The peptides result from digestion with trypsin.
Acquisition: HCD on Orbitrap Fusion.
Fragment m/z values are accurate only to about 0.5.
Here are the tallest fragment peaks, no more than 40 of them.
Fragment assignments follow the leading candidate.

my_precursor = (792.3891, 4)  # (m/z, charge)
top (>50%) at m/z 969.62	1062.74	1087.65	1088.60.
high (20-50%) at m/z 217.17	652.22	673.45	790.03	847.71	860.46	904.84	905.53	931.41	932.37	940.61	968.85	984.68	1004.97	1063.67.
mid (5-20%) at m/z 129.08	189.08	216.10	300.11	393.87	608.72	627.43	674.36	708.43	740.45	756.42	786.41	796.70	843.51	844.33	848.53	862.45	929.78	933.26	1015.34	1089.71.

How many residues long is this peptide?
30 residues long.

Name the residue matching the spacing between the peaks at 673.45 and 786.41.
The two peaks differ by 112.96; this matches leucine or isoleucine (L/I), residue mass 113.08.

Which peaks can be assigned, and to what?
| m/z | ion |
|---|---|
| 673.45 | y6+ |
| 786.41 | y7+ +I |
| 393.87 | y7++ |
| 843.51 | y8+ +G |
| 1087.65 | y10+ +PF |
| 790.03 | y14++ |
| 847.71 | y15++ +D |
| 904.84 | y16++ +D |
| 940.61 | y17++ +A |
| 627.43 | y17+++ |
| 1004.97 | y19++ +AG |
| 217.17 | b2+ +SE |
| 860.46 | b8+ |
| 931.41 | b9+ +A |
| 189.08 | a2+ |
| 708.43 | y13++ or y20+++ |
| 1088.60 | y10+ isotope |

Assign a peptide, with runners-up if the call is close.
1. SEESDKIAALDAGADDYLSKPFGIGELQAR (0.90)

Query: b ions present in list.
b2, b8 and b9.

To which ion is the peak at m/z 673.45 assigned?
The m/z 673.45 peak is y6+, meaning the last 6 residues (GELQAR), charge 1+.

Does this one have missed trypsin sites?
1, after K6.

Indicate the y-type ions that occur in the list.
y6, y7, y8, y10, y14, y15, y16, y17 and y19.